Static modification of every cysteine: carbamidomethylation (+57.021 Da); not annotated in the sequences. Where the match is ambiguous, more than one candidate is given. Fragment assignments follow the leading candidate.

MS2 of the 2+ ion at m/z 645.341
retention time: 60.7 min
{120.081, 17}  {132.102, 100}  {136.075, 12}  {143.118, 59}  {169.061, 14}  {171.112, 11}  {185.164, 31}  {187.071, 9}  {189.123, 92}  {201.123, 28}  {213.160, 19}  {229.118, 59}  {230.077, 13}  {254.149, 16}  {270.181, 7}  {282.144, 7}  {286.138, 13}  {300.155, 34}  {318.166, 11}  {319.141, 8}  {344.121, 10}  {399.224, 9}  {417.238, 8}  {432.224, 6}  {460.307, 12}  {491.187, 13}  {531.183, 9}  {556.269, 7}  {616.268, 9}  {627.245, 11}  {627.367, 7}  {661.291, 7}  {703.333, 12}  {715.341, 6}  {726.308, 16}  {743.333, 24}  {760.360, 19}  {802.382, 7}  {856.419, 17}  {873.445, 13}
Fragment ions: y1 132.102, y2 189.123, y3 318.166, y4 417.238, b2 213.160, b5 556.269, b6 703.333, b7 760.360, b8 873.445, y2-H2O 171.112, y3-H2O 300.155, y4-H2O 399.224, b7-NH3 743.333, b8-NH3 856.419, a2 185.164, internal-EG-H2O 169.061, internal-EG 187.071, internal-VE-CO 201.123, internal-VE 229.118, internal-ND 230.077, internal-GIV 270.181, internal-VEG 286.138, internal-NFG 319.141, internal-NDN 344.121, internal-NFGI 432.224, internal-NDNF 491.187, F immonium 120.081
Sequences that fit:
- VINDNFGIVEGL (99%)
Modifications: none
Calculated mass: 1288.6663 Da
Bond coverage: 8 of 11
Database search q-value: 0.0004
Observed mass: 1288.667 Da
Peptide ends: one end was not made by the enzyme

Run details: The protease used was trypsin. Spectra were acquired by HCD fragmentation; the instrument was Q Exactive.